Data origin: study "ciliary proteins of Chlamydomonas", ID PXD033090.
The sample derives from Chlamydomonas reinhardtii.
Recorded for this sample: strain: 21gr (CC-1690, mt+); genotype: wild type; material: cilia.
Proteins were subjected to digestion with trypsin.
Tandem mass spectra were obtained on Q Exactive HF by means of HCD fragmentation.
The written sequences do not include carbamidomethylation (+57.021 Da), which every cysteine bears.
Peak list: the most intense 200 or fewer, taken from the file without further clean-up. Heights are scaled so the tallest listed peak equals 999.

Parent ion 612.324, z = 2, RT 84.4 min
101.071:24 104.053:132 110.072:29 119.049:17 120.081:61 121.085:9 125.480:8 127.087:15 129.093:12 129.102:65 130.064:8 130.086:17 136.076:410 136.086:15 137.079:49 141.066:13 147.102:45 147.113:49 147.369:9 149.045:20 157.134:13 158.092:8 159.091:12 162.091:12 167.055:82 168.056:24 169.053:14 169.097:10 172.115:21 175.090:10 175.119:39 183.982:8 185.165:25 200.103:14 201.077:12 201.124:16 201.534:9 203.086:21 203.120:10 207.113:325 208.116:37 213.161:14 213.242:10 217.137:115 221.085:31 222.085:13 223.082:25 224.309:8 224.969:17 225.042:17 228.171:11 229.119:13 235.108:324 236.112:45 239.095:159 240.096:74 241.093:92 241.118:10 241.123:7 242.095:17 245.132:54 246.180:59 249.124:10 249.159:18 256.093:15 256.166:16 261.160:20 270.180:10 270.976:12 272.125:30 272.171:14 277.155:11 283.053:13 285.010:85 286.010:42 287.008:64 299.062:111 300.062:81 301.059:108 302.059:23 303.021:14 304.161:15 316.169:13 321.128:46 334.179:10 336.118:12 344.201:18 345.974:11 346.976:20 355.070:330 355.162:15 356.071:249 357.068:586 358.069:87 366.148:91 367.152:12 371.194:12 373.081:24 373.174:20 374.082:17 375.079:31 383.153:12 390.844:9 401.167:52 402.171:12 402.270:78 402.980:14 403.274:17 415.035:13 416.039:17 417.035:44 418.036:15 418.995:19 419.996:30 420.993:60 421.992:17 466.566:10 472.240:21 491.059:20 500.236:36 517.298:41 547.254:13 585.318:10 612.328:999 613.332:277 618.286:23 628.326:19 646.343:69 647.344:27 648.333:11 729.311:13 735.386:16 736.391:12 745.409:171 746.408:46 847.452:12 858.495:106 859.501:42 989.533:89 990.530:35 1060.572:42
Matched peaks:
ion	m/z
y(1)+	147.113
y(2)+	246.180
y(4)+	402.270
y(5)+	517.298
y(6)+	646.343
y(7)+	745.409
y(8)+	858.495
y(9)+	989.533
y(10)+	1060.572
b(2)+	235.108
b(3)+	366.148
y(1)-H2O+	129.102
y(1)-NH3+	130.086
y(2)-H2O+	228.171
y(6)-H2O+	628.326
a(2)+	207.113
internal GVV	256.166
internal DGV	272.125
internal AML	316.169
internal MLV	344.201
internal DGVV	371.194
internal VEDG	401.167
imm M	104.053
imm Y	136.076
imm Y iso1	137.079
a(2)+ iso1	208.116
b(2)+ iso1	236.112
b(3)+ iso1	367.152
internal VEDG iso1	402.171
y(4)+ iso1	403.274
y(6)+ iso1	647.344
y(7)+ iso1	746.408
y(8)+ iso1	859.501
y(9)+ iso1	990.530
Suggested sequence: YAMLVEDGVVK, probability 99%
Mods: none
Molecular formula: C55H90N12O17S
Theoretical neutral mass: 1222.6268 Da
Protein: Glutaredoxin-dependent peroxiredoxin (CHLRE_10g449550v5, A8HZQ4)
Protein positions: 129-139
Observed mass: 1222.633 Da